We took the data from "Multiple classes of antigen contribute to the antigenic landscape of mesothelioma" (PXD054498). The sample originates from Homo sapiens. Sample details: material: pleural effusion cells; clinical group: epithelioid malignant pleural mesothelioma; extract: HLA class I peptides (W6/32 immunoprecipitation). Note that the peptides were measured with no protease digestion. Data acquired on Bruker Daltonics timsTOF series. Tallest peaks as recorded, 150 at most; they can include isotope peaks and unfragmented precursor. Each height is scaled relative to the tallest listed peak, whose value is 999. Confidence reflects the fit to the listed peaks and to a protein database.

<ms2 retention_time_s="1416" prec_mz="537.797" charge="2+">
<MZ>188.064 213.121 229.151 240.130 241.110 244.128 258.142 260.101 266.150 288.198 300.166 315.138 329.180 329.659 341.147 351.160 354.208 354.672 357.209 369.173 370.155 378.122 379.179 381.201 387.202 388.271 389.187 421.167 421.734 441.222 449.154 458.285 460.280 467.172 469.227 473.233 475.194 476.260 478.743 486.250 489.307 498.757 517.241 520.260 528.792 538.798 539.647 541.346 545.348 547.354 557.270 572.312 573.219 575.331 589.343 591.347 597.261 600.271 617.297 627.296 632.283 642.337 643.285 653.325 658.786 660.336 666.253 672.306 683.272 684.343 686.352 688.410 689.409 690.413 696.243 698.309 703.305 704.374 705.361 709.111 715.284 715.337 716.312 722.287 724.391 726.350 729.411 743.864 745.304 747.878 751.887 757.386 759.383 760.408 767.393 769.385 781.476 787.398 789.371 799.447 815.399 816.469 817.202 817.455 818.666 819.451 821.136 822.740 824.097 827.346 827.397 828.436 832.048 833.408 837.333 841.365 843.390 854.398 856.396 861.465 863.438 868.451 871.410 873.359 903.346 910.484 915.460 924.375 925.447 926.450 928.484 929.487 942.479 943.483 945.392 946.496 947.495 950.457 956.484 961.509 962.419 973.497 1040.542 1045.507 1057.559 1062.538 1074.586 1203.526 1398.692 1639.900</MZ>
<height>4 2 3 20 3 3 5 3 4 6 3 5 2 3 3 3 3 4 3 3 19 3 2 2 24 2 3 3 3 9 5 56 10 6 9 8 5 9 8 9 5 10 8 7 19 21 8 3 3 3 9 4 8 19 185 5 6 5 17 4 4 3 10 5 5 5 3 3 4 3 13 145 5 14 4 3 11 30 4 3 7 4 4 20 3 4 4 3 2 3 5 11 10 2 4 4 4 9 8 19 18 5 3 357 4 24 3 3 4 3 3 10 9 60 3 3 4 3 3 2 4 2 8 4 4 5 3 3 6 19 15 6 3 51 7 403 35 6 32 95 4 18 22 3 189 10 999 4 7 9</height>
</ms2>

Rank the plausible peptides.
KEEVMAVRL (confidence 99%)

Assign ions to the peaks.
{"1074.586": "prec", "946.496": "y8", "817.455": "y7", "589.343": "y5", "688.410": "y6", "943.483": "b8", "947.495": "y8 iso1", "240.130": "b2-H2O", "926.450": "b8-NH3", "528.792": "prec-H2O++", "370.155": "b3-NH3", "799.447": "y7-H2O", "617.297": "b5", "928.484": "y8-H2O", "486.250": "b4", "787.398": "b7", "469.227": "b4-NH3", "929.487": "y8-H2O iso1", "288.198": "y2", "600.271": "b5-NH3", "258.142": "b2", "689.409": "y6 iso1", "572.312": "y5-NH3", "769.385": "b7-H2O", "241.110": "b2-NH3", "369.173": "b3-H2O"}

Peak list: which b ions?
b2, b4, b5, b7 and b8.

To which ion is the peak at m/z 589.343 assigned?
What appears at m/z 589.343 is y5, namely the last 5 residues (MAVRL), charge 1+.

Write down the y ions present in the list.
y2, y5, y6, y7 and y8.

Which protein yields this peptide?
EVI5-like protein (EVI5L, Q96CN4), residues 640 to 648; number of other genes with the same peptide: 1.